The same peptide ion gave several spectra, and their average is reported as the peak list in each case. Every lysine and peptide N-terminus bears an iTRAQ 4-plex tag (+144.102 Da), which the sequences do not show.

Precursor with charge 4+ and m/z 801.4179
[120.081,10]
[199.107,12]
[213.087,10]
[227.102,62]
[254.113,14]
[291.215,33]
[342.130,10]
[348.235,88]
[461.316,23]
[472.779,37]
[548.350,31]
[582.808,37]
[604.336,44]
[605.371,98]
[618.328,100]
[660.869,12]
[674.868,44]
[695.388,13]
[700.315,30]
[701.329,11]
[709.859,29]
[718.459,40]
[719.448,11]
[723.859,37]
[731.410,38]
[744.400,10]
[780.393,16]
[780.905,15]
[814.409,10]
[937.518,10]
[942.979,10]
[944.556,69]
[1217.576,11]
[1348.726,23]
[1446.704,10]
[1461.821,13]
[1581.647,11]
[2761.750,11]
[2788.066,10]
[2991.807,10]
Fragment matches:
* 618.33 = b9-H3PO4++
* 605.37 = y5
* 348.24 = y2
* 944.56 = y8
* 227.10 = int(PE)
* 674.87 = b10-H3PO4++
* 718.46 = y6
* 731.41 = b11-H3PO4++
* 472.78 = y8++
* 582.81 = b8-H3PO4++
* 723.86 = b10++
* 291.22 = y1
* 548.35 = y4
* 1348.73 = b10-H3PO4
* 461.32 = y3
* 780.39 = b11++
* 780.91 = b11++ isotope
* 695.39 = b3
* 1461.82 = b11-H3PO4
* 199.11 = int(PE-CO)
* 1446.70 = b10
* 937.52 = b5
* 213.09 = int(DP)
* 342.13 = int(EDP)
* 942.98 = b15-NH3++
Leading candidate: KYDLES[+79.9663]ASAILPSSALEDPELGSLGK (60%); else KYDLESAS[+79.9663]AILPSSALEDPELGSLGK (35%)
The peaks do not settle the modification site.

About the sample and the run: Species: Mus musculus. Ions fragmented via HCD.